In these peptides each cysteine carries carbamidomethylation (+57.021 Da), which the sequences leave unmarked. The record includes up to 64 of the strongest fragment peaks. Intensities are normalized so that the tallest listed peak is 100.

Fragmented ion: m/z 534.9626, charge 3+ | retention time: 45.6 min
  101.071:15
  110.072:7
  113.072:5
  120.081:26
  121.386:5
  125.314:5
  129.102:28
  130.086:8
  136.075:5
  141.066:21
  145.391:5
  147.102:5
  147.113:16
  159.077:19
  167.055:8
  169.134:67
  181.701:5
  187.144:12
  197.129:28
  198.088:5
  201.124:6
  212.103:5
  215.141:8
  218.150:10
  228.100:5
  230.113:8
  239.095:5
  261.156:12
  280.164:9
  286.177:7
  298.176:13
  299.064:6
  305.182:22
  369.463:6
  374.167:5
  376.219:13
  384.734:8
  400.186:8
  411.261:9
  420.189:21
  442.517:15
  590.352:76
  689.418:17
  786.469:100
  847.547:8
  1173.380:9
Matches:
* GTQSSAATIPVTLASAK (firm, 99%)
Modifications: none | Chemical formula: C68H119N19O25 | Calculated monoisotopic mass: 1601.8625 Da | Matched intensity: 75% | Source protein: Uncharacterized protein (HMPREF9195_00292, A0AA87NN61) | Precursor neutral mass: 1601.866 Da | Termini: one end was not made by the enzyme | Order taken from the database: G1-T2, Q3-S4, S5-I9, T12-L13
What each peak is: {"imm Q": 101.071, "y1-H2O": 129.102, "y1-NH3": 130.086, "b2-H2O": 141.066, "y1": 147.113, "b2": 159.077, "internal PV-CO": 169.134, "internal TI-CO": 187.144, "internal PV": 197.129, "y2-NH3": 201.124, "internal TQ-H2O": 212.103, "internal TI": 215.141, "y2": 218.150, "internal TQ": 230.113, "internal PVT-H2O": 280.164, "internal ATI": 286.177, "internal PVT": 298.176, "y3": 305.182, "b4": 374.167, "y4": 376.219, "y8-H2O(2+)": 384.734, "internal TIPV": 411.261, "y6": 590.352, "y7": 689.418, "y8": 786.469}

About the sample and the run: The sample: material: cell pellet. Peptides were generated by digestion with trypsin. The measurements were made on Q Exactive.